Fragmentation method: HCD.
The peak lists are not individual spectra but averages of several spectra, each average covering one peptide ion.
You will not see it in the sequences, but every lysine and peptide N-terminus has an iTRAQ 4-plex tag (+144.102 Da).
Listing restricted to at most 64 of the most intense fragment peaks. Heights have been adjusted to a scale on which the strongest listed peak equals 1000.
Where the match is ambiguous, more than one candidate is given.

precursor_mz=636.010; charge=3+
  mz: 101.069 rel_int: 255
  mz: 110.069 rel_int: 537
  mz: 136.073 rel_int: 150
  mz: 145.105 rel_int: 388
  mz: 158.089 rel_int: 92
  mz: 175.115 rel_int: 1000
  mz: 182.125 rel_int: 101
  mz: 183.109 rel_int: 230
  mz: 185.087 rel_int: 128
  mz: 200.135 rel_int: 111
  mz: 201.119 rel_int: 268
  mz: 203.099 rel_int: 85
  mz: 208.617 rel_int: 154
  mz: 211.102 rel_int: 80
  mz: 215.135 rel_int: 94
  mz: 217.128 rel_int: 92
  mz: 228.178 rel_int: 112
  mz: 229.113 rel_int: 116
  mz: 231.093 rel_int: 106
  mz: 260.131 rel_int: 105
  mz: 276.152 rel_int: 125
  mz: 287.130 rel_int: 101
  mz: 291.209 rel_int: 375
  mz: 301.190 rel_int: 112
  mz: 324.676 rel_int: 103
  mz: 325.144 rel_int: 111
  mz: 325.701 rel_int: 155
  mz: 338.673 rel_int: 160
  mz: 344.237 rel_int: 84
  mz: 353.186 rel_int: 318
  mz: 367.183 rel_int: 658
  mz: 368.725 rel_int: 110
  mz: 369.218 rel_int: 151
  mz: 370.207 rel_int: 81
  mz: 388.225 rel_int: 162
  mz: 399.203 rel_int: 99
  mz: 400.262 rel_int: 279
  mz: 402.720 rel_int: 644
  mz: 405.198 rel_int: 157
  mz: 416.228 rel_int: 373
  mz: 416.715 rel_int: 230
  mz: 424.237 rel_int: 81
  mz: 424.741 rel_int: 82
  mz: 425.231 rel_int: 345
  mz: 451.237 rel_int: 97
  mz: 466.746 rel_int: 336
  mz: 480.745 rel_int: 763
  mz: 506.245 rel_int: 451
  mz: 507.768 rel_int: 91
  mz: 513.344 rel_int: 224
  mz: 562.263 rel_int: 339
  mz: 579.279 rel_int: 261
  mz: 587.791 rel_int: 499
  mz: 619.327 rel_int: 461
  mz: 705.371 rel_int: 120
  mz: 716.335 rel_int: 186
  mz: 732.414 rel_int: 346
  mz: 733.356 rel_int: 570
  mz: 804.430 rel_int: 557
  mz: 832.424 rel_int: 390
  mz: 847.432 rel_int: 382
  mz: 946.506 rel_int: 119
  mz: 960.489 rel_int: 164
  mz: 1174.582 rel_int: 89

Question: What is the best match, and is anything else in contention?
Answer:
  DRYPGVQVDILTTER (confidence 0.99)

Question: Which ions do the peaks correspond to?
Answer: 101.069 -> imm Q | 136.073 -> imm Y | 145.105 -> whole tag | 158.089 -> y1-NH3 | 175.115 -> y1 | 185.087 -> internal TT-H2O | 201.119 -> internal DI-CO | 203.099 -> internal TT | 208.617 -> b2++ | 215.135 -> internal LT | 229.113 -> internal DI | 231.093 -> internal TE | 260.131 -> b1 | 287.130 -> y2-NH3 | 338.673 -> b4++ | 367.183 -> b5++ | 399.203 -> b2-NH3 | 405.198 -> y3 | 416.228 -> b2 | 416.715 -> b6++ | 480.745 -> b7++ | 506.245 -> y4 | 562.263 -> b3-NH3 | 587.791 -> b9++ | 619.327 -> y5 | 705.371 -> a5 | 716.335 -> b5-NH3 | 732.414 -> y6 | 733.356 -> b5 | 804.430 -> a6 | 832.424 -> b6 | 847.432 -> y7 | 946.506 -> y8 | 960.489 -> b7 | 1174.582 -> b9